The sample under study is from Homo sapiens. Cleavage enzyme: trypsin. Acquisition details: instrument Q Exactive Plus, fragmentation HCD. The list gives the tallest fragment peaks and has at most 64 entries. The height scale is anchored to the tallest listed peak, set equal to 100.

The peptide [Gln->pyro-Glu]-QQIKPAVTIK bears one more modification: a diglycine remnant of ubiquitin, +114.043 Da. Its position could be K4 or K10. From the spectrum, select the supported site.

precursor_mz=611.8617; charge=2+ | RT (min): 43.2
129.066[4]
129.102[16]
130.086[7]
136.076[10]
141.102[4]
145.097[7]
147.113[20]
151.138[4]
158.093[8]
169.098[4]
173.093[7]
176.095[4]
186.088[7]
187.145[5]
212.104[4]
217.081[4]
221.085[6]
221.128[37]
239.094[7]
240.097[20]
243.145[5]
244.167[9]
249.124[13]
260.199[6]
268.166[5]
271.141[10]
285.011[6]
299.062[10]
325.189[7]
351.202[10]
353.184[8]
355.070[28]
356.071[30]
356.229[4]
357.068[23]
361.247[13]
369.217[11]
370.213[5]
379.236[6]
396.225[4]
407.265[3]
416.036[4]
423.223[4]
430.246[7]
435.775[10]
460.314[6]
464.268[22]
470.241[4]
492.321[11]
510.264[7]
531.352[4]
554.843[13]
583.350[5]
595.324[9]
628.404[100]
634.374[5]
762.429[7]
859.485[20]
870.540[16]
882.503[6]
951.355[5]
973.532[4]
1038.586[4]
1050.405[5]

The site that agrees with y1 at 147.113, y3 at 361.247 and y6 at 628.404 is K4 and not K10. Modification site K4, peptide [Gln->pyro-Glu]-QQIK[GG]PAVTIK.

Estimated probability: 99%
Ion assignments: y1-18 129.102; y1-17 130.086; y1 147.113; a2 212.104; b2 240.097; y2 260.199; int(PAV) 268.166; a3 325.189; b3 353.184; y3 361.247; int(PAVT) 369.217; b7-17^2+ 423.223; y7^2+ 435.775; y4 460.314; y8^2+ 492.321; y5 531.352; b4 595.324; y6 628.404; y7 870.540